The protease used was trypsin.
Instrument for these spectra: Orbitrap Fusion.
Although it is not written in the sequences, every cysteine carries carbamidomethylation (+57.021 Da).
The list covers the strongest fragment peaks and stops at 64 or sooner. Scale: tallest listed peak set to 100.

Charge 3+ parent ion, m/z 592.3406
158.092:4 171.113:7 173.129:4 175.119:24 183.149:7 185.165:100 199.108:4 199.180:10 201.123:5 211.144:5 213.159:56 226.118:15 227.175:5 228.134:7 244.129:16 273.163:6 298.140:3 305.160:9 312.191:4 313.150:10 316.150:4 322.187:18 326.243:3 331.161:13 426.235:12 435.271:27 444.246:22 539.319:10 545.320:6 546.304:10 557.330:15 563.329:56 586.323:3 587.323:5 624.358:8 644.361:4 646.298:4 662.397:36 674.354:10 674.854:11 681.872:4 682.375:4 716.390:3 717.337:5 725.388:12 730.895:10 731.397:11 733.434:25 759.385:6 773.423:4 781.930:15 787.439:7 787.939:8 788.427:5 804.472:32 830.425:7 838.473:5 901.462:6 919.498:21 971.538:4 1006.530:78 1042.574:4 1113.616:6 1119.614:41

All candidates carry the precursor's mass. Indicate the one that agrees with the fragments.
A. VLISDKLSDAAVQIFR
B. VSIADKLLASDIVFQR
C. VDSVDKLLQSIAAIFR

It's A: VLISDKLSDAAVQIFR. The counts of b and y ions that match are 20 for A, 4 for B and 4 for C.

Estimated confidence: near certain, 99%
Peak assignments:
185.17  a2
1006.53  y9
563.33  y4
213.16  b2
1119.61  y10
662.40  y5
804.47  y7
435.27  y3
733.43  y6
175.12  y1
444.25  int. ISDK
919.50  y8
322.19  y2
244.13  int. DK
781.93  y14²⁺
331.16  int. SDK
725.39  y13²⁺
546.30  y4-NH3
199.18  int. LI-CO
313.15  int. SDK-H2O
305.16  y2-NH3
624.36  y11²⁺
171.11  int. AV
787.44  y7-NH3
228.13  int. VQ
545.32  y4-H2O
1113.62  b11
227.18  int. LI
201.12  int. IS
838.47  y15²⁺
773.42  y14-NH3²⁺
316.15  int. ISD
971.54  b9
681.87  y12²⁺
682.38  y12²⁺+i
158.09  y1-NH3
1042.57  b10
173.13  int. IS-CO
298.14  int. ISD-H2O
326.24  b3